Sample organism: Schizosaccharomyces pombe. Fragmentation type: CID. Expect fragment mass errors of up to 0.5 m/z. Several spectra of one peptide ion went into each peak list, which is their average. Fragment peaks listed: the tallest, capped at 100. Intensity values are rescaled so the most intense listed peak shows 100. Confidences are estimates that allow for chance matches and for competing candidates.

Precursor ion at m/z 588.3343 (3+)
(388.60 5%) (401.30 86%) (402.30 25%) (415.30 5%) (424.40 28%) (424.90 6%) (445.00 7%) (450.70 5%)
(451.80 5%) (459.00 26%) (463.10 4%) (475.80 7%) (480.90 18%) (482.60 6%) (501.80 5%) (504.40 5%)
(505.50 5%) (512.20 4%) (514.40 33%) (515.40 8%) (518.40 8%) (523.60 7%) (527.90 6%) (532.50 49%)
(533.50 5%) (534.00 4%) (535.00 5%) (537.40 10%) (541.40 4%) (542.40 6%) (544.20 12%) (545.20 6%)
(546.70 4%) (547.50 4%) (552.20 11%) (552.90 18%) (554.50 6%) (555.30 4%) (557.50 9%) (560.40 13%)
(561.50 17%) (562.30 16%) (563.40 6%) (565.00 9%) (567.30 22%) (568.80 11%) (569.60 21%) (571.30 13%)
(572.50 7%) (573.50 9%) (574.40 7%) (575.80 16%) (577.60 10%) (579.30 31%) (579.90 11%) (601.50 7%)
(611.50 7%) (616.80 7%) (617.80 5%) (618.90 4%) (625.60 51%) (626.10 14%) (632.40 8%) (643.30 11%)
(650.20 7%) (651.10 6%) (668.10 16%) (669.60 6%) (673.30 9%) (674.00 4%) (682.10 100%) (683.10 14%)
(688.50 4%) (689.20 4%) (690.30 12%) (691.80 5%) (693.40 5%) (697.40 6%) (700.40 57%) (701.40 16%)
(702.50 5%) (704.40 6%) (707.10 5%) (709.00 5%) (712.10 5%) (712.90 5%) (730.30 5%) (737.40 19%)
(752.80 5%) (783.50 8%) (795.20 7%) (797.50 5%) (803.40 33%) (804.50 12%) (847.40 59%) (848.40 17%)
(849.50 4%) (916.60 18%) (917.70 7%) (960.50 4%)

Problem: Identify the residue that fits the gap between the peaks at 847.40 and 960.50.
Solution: Spacing 113.10 -> leucine or isoleucine (L/I), residue mass 113.08.

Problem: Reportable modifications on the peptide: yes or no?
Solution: Yes. Mods: oxidation on M9.

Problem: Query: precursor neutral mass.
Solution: (m/z − 1.00728) × 3 = 1761.981 Da.

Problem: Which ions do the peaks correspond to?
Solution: y3 401.30, y4 514.40, y5 643.30, y6 700.40, y7 847.40, y7++ 424.40, y8 960.50, y8++ 480.90, y9++ 537.40, b6 690.30, b7 803.40, b8 916.60, b8++ 459.00, b9++ 532.50, b11++ 625.60, b12++ 682.10, y4 isotope 515.40, y6 isotope 701.40, b7 isotope 804.50, y7 isotope 848.40, b8 isotope 917.70

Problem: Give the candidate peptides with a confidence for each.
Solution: LHIVVQLLM(+15.99)GEIPER
Confidence in the match: almost certain, 99%

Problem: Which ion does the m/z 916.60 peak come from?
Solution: The peak at m/z 916.60 is b8: the first 8 residues (LHIVVQLL), charge 1+.

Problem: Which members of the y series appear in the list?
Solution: y3, y4, y5, y6, y7, y8 and y9.